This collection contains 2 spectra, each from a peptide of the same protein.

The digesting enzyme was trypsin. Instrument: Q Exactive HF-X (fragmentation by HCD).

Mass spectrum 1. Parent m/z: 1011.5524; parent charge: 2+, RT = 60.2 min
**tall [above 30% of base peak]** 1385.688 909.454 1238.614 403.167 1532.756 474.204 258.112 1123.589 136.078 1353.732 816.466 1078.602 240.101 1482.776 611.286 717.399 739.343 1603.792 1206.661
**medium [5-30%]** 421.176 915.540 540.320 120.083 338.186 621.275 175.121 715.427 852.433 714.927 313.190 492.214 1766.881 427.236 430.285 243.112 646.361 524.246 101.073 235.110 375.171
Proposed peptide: AIQNLEFQYVVATDLAAR
Probability correct: 99%
Not ruled out: none
Ion assignments: 101.07 = immonium Q; 120.08 = immonium F; 136.08 = immonium Y; 175.12 = y1; 313.19 = b3; 427.24 = b4; 430.29 = y4; 540.32 = b5; 646.36 = y6; 717.40 = y7; 816.47 = y8; 915.54 = y9; 1078.60 = y10; 1206.66 = y11; 1353.73 = y12; 1482.78 = y13
Probable co-eluting peptide: EQYAFFDLTGLQSGEYR/2 at m/z 1012.48, with 258.11 = b2; 338.19 = y2; 421.18 = b3; 492.21 = b4; 611.29 = y5; 739.34 = y6; 852.43 = y7; 909.45 = y8; 1123.59 = y10; 1238.61 = y11; 1385.69 = y12; 1532.76 = y13; 1603.79 = y14

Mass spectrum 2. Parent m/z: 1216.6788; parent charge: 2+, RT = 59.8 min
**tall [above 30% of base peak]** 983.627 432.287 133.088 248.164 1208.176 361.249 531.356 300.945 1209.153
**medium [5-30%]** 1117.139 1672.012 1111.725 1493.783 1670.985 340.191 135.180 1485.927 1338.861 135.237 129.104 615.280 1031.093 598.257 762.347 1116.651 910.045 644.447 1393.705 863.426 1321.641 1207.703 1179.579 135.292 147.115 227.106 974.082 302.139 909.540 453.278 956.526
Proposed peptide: AETANQFGQFNLKPEIIVALTK
Probability correct: 99%
Not ruled out: none
Ion assignments: 129.10 = y1-H2O; 147.12 = y1; 227.11 = int(PE); 248.16 = y2; 302.14 = b3; 340.19 = int(PEI); 361.25 = y3; 432.29 = y4; 453.28 = int(PEII); 531.36 = y5; 598.26 = b6-NH3; 615.28 = b6; 644.45 = y6; 762.35 = b7; 909.54 = y16++; 910.05 = y16++ isotope; 983.63 = y9; 1111.73 = y10; 1116.65 = y20++; 1208.18 = precursor-NH3++; 1321.64 = b12; 1338.86 = y12; 1485.93 = y13; 1670.99 = y15

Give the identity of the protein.
DEAD-box ATP-dependent RNA helicase CshB (cshB, A0AB35FYJ9, Leuconostoc gelidum).

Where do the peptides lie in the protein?
AETANQFGQFNLKPEIIVALTK (2-23), AIQNLEFQYVVATDLAAR (292-309).

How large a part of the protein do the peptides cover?
Covered: 40 of 454 residues = 9%.